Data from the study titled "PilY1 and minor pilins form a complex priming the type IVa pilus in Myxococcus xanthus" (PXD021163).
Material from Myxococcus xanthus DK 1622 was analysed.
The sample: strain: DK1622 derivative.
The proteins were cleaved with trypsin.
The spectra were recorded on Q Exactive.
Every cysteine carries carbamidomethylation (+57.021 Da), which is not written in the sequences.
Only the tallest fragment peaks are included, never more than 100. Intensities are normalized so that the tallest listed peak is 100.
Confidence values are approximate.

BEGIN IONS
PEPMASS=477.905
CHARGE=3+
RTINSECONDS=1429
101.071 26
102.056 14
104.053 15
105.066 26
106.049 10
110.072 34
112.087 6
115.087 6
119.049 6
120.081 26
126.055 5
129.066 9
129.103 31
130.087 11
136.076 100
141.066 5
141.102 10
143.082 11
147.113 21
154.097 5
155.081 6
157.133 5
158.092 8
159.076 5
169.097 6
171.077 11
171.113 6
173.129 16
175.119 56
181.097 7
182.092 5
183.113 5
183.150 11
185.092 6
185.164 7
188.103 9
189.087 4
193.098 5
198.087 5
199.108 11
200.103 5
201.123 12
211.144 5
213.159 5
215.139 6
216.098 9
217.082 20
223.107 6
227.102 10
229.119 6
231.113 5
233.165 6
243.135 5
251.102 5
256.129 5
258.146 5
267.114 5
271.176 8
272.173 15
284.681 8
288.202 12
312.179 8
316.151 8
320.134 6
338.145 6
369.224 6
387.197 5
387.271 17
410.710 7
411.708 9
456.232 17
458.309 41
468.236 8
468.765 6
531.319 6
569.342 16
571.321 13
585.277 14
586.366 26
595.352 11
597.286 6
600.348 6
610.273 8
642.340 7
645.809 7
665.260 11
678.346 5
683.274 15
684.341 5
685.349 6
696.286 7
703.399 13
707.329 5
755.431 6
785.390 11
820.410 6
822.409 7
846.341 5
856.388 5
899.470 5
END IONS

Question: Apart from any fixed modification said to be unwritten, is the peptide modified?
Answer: No.

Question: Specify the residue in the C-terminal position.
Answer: R = arginine.

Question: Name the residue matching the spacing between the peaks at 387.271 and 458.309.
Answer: The difference is 71.038, which corresponds to alanine (A), residue mass 71.037.

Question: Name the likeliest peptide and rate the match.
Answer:
* EAHSNSGYQAVLR (99%)

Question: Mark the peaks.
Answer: 136.076: imm Y, 175.119: y1, 458.309: y4, 110.072: imm H, 101.071: imm Q, 586.366: y5, 387.271: y3, 569.342: y5-NH3, 683.274: b7, 102.056: a1, 288.202: y2, 665.260: b7-H2O, 271.176: y2-NH3, 158.092: y1-NH3, 338.145: b3, 320.134: b3-H2O, 112.087: imm R-NH3, 846.341: b8
Probable co-eluting peptide: NTSEVLTVEGSHR/3 at m/z 476.91, with 216.098: b2, 312.179: y2, 456.232: y4, 585.277: y5, 684.341: y6, 785.390: y7